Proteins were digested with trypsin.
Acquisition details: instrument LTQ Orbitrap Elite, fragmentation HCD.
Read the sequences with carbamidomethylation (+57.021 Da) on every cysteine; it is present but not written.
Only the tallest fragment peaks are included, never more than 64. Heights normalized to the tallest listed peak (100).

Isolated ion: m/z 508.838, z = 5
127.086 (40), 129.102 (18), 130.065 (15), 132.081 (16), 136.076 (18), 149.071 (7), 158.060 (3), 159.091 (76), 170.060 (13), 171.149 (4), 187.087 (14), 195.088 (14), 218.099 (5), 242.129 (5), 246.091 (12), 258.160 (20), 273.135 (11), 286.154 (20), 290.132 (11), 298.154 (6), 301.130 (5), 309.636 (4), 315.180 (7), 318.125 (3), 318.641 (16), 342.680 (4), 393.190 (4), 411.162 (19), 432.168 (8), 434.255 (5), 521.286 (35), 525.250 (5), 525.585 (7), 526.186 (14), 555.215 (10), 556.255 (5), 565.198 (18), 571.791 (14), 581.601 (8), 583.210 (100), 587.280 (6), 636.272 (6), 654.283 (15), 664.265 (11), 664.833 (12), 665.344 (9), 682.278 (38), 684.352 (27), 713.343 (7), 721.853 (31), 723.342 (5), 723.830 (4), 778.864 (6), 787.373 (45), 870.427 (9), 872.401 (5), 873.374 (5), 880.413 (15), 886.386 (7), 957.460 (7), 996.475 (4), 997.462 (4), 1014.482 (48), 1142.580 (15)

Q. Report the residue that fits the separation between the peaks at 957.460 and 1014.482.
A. The distance between the peaks is 57.022, which fits the residue mass of glycine (G), 57.021.

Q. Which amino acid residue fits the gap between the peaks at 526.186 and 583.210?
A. The gap amounts to 57.024; the matching residue is glycine (G) at residue mass 57.021.

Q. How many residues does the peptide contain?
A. A total of 21 residues.

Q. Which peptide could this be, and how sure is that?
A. HGTDDGVVWMNWKGSWYSMRK
How sure: 99%

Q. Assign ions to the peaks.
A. y3 434.255; y4 521.286; y5 684.352; y5^2 342.680; y6 870.427; y7 957.460; y8 1014.482; y9 1142.580; y9^2 571.791; y10^2 664.833; y11^2 721.853; y12^2 787.373; y12^3 525.250; y13^2 880.413; y13^3 587.280; b2 195.088; b4 411.162; b5 526.186; b6 583.210; b7 682.278; y1-H2O 129.102; y8-H2O 996.475; y8-NH3 997.462; y11-NH3^2 713.343; y12-NH3^2 778.864; b6-H2O 565.198; b7-H2O 664.265; a6 555.215; a7 654.283; int(MN) 246.091; int(VW-CO) 258.160; int(NW-CO) 273.135; int(VW) 286.154; int(WM-CO) 290.132; int(NW) 301.130; int(WK) 315.180; int(WM) 318.125; int(WMN) 432.168; immonium Y 136.076; immonium W 159.091; y12^3 13C 525.585

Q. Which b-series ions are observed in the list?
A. b2, b4, b5, b6 and b7.

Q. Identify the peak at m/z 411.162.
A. m/z 411.162: b4, the first 4 residues (HGTD), charge 1+.